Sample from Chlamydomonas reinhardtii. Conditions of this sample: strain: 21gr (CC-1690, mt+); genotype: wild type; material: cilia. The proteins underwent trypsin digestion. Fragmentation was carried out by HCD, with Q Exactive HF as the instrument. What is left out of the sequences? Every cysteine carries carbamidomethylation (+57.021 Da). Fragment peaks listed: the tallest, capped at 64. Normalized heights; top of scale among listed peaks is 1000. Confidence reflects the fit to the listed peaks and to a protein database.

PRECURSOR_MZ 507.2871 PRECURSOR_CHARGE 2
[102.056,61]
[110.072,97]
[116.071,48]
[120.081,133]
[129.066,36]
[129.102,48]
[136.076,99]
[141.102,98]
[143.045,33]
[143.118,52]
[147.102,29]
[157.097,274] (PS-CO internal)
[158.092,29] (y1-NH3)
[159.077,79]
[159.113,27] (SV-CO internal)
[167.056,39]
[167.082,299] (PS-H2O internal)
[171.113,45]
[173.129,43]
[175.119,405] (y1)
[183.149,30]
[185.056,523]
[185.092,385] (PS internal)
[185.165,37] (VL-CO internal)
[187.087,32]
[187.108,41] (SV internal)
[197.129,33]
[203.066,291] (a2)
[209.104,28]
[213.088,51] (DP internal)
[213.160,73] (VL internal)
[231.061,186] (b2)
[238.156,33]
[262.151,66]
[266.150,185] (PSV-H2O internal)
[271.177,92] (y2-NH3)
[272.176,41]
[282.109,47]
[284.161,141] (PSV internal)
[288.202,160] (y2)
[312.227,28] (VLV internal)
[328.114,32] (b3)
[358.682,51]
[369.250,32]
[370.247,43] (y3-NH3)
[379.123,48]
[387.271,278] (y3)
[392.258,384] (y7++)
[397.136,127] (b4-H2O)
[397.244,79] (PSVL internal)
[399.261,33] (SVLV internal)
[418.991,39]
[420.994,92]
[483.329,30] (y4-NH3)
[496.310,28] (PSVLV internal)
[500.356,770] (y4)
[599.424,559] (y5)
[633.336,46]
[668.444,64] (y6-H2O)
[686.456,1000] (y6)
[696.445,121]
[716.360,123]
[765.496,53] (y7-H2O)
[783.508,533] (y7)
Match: DDPSVLVLR
Reliability: very high
Other candidates: n/a
Modified residues: none
Molecular formula: C44H76N12O15
Precursor error: +4.3 ppm
Matched intensity: 74%
Backbone bonds with an ion: 7 of 8
Observed mass: 1012.560 Da
Residues the ladder does not order: none